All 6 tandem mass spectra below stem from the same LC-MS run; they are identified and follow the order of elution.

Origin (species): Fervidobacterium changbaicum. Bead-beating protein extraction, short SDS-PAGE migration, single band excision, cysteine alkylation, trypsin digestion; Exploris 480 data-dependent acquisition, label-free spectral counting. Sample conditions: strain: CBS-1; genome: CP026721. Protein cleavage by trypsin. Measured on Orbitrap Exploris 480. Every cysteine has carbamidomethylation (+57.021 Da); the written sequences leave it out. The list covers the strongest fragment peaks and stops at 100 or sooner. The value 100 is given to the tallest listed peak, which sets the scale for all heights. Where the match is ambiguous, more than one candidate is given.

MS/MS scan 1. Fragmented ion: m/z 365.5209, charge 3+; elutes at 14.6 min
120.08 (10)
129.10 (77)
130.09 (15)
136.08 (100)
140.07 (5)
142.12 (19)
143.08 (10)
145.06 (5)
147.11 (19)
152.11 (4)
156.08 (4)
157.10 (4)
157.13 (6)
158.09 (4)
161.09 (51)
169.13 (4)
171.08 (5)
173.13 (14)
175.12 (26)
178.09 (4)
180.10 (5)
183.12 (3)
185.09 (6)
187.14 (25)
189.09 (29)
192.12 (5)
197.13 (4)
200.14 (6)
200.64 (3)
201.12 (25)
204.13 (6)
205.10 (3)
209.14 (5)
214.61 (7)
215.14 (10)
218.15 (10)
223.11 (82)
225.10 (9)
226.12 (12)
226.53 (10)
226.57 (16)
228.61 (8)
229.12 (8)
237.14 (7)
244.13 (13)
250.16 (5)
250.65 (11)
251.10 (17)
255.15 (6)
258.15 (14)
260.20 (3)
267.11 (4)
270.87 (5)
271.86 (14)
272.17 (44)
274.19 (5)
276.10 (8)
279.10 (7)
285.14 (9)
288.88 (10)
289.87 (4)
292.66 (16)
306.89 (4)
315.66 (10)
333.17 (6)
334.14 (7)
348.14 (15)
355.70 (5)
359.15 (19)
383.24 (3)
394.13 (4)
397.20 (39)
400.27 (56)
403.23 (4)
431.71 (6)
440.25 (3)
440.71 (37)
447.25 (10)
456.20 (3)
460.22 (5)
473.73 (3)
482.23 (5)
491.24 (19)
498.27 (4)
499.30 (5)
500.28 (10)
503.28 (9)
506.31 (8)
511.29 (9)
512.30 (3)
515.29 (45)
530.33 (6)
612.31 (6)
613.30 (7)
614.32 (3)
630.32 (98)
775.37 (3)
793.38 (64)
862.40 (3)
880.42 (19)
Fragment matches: y1+ +R = 175.12, y2+ +P = 272.17, y3+ +K = 400.27, y3++ = 200.64, y4+ +D = 515.29, y4++ = 258.15, y5+ +D = 630.32, y5++ = 315.66, y6+ +Y = 793.38, y6++ = 397.20, y7+ +S = 880.42, y7++ = 440.71, y8++ +T = 491.24, b2+ +IT = 215.14, y1-NH3+ = 158.09, y2-NH3+ = 255.15, y3-NH3+ = 383.24, y3-NH3++ = 192.12, y4-NH3+ = 498.27, y5-H2O+ = 612.31, y6-H2O+ = 775.37, y7-H2O++ = 431.71, y8-H2O++ = 482.23, b2-H2O+ = 197.13, a2+ = 187.14, TS-CO internal = 161.09, TS-H2O internal = 171.08, TS internal = 189.09, SY-CO internal = 223.11, DK internal = 244.13, SY internal = 251.10, YD internal = 279.10, YDD internal = 394.13, Y immonium = 136.08
ID: ITSYDDKPR (very high, 99%)

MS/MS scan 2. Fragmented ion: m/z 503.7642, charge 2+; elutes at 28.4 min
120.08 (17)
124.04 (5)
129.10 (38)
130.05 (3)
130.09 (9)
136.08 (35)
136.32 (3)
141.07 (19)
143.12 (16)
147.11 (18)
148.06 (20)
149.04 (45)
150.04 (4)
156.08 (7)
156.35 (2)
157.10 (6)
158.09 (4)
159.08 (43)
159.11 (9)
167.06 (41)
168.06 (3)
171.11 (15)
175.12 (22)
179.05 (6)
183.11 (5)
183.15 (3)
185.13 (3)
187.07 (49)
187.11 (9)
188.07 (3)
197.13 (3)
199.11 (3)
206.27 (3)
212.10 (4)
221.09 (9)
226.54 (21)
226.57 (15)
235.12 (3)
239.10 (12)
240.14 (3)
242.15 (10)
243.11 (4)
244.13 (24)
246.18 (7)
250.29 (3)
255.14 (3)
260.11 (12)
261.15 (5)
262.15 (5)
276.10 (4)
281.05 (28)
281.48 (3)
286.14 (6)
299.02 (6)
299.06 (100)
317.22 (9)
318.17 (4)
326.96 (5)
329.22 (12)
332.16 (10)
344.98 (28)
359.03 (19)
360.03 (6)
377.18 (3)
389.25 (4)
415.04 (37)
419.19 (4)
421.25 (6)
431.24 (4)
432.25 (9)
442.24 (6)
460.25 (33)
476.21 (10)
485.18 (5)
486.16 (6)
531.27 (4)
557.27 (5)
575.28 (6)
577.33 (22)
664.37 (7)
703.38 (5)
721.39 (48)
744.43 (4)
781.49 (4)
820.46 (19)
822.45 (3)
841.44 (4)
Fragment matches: y1+ +K = 147.11, y2+ +V = 246.18, y3+ +A = 317.22, y5+ +PY = 577.33, y6+ +S = 664.37, y7+ +G = 721.39, y8+ +V = 820.46, b2+ +GE = 187.07, b3+ +V = 286.14, y1-H2O+ = 129.10, y1-NH3+ = 130.09, y7-H2O+ = 703.38, a2+ = 159.08, VGS internal = 244.13, PYA internal = 332.16, SPYA internal = 419.19, Y immonium = 136.08
ID: GEVGSPYAVK (very high, 99%)

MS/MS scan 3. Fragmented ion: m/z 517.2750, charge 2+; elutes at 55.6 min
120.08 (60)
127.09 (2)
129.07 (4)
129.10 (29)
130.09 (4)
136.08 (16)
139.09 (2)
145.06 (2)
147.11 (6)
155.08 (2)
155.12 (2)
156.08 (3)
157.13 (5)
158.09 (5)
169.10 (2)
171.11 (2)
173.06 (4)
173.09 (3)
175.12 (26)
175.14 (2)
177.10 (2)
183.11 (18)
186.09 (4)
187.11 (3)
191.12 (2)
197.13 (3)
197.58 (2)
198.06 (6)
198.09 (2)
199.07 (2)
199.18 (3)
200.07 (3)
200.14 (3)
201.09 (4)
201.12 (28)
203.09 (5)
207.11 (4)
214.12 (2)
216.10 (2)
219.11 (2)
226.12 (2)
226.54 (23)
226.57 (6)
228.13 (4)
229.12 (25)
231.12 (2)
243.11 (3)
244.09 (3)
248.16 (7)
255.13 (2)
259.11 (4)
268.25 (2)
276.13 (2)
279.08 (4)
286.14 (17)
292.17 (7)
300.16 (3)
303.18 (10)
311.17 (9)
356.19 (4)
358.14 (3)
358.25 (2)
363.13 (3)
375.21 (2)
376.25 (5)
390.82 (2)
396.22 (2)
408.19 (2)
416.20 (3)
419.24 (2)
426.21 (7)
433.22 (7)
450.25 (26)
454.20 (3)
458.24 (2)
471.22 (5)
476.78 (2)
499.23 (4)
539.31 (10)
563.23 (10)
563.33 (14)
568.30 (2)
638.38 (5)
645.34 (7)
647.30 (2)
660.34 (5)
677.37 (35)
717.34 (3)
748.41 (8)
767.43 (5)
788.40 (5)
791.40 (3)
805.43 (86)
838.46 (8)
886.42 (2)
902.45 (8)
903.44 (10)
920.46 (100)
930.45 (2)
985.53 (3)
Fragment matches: y1+ +R = 175.12, y2+ +Q = 303.18, y3+ +F = 450.25, y4+ +L = 563.33, y5+ +N = 677.37, y6+ +A = 748.41, y7+ +G = 805.43, y8+ +D = 920.46, b2+ +ID = 229.12, b3+ +G = 286.14, b5+ +AN = 471.22, y1-NH3+ = 158.09, y3-NH3+ = 433.22, y5-NH3+ = 660.34, y7-NH3+ = 788.40, y8-H2O+ = 902.45, a2+ = 201.12, GA internal = 129.07, DG-CO internal = 145.06, DG internal = 173.06, AN internal = 186.09, NL-CO internal = 200.14, NL internal = 228.13, GAN internal = 243.11, DGA internal = 244.09, FQ internal = 276.13, GANL internal = 356.19, DGAN internal = 358.14, F immonium = 120.08
ID: IDGANLFQR (very high, 99%)
Apparently also in the isolation window: M[Oxidation]MVNAFAEVYKTK, charge 3, m/z 516.59; its peaks: y1+ = 147.11, y2+ = 248.16, b2+ = 279.08, y3+ = 376.25, y4+ = 539.31, b5+ = 563.23, y5+ = 638.38, y6+ = 767.43, y7+ = 838.46, y8+ = 985.53

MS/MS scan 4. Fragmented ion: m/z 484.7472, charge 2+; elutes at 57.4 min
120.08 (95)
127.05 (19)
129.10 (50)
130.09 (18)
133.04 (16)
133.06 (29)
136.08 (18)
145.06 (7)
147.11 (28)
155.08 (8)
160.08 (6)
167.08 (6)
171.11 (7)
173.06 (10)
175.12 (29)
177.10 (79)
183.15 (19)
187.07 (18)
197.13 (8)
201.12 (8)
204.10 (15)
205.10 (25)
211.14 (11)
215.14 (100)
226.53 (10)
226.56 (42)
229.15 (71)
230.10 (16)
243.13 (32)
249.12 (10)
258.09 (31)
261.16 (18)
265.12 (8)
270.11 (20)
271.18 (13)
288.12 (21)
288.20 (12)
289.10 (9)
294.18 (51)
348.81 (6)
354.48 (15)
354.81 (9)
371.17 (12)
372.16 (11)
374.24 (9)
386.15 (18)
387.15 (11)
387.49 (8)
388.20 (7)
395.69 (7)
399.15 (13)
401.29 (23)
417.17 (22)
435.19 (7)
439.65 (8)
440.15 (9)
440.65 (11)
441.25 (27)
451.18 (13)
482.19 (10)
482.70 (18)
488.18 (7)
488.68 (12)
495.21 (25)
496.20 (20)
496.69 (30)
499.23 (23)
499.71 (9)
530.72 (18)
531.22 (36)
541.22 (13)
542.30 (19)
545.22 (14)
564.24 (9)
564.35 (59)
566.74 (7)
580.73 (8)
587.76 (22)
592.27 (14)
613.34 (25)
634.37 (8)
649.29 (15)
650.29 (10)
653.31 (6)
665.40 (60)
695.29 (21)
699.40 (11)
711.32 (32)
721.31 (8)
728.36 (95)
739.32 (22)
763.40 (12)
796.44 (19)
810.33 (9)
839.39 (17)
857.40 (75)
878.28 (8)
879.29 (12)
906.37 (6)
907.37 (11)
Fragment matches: y1+ +R = 175.12, y2+ +L = 288.20, y3+ +I = 401.29, y4+ +Y = 564.35, y5+ +T = 665.40, y6+ +M = 796.44, b2+ +GD = 173.06, y2-NH3+ = 271.18, a2+ = 145.06, Y immonium = 136.08
ID: GDMTYILR (high, 90%)

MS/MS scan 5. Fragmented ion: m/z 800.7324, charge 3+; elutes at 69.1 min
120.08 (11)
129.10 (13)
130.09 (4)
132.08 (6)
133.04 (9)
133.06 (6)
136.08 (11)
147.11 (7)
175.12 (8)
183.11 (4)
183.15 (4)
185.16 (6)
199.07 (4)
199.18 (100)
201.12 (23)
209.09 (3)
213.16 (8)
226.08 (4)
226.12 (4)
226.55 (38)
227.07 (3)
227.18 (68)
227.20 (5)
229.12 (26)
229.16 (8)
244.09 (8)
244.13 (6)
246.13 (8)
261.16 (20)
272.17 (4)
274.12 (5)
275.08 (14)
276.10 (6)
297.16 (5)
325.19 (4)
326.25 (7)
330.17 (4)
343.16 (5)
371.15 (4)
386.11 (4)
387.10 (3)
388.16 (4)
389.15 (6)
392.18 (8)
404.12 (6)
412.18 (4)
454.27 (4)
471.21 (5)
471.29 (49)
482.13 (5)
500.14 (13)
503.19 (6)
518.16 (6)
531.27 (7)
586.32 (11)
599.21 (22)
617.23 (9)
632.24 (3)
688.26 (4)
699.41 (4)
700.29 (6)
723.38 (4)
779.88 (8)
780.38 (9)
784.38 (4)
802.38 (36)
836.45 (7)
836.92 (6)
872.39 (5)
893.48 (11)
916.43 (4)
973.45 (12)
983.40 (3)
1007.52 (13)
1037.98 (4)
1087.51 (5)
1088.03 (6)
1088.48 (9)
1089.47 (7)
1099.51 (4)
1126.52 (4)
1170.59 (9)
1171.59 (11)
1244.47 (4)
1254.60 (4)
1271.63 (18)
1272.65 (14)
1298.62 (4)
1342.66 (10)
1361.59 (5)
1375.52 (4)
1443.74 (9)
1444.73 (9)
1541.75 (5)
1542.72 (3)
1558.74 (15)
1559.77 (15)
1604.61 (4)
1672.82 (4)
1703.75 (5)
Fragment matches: y1+ +K = 147.11, y2+ +N = 261.16, y4+ +PL = 471.29, y5+ +D = 586.32, y6+ +L = 699.41, y7+ +H = 836.45, y8+ +G = 893.48, y9+ +N = 1007.52, y10+ +Y = 1170.59, y11+ +T = 1271.63, y12+ +A = 1342.66, y13+ +T = 1443.74, y14+ +D = 1558.74, y14++ = 779.88, y16++ +CI = 916.43, y17++ +N = 973.45, y18++ +E = 1037.98, y19++ +V = 1087.51, b2+ +II = 227.18, b3+ +V = 326.25, y1-H2O+ = 129.10, y1-NH3+ = 130.09, y2-NH3+ = 244.13, y4-NH3+ = 454.27, y11-NH3+ = 1254.60, y14-NH3+ = 1541.75, a2+ = 199.18, IV-CO internal = 185.16, VE-CO internal = 201.12, IV internal = 213.16, EN-H2O internal = 226.08, VE internal = 229.12, EN internal = 244.09, CI-CO internal = 246.13, CI internal = 274.12, NC internal = 275.08, PLN internal = 325.19, IDT internal = 330.17, VEN internal = 343.16, ENC-H2O internal = 386.11, NCI internal = 388.16, ENC internal = 404.12, VENC internal = 503.19, C(cam) immonium = 133.04, Y immonium = 136.08, y14++ iso1 = 780.38, y10+ iso1 = 1171.59
ID: IIVENCIDTATYNGHLDPLNK (very high, 99%)

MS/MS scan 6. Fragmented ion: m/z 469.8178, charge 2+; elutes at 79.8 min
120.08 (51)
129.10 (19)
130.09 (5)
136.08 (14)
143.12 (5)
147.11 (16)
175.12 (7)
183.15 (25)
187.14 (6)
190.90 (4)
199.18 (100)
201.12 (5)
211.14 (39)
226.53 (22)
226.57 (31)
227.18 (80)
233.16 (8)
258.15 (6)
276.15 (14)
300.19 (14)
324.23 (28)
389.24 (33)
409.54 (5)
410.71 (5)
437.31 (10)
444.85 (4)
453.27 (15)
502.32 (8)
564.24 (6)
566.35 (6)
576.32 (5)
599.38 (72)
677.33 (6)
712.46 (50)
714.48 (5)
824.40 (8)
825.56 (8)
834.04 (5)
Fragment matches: y1+ +K = 147.11, y2+ +E = 276.15, y3+ +I = 389.24, y4+ +I = 502.32, y5+ +P = 599.38, y5++ = 300.19, y6+ +L = 712.46, b2+ +LL = 227.18, b4+ +LP = 437.31, y1-H2O+ = 129.10, y1-NH3+ = 130.09, y2-H2O+ = 258.15, a2+ = 199.18, LP-CO internal = 183.15, LP internal = 211.14, LLP internal = 324.23, PIIE internal = 453.27
ID: LLLPIIEK (very high, 99%)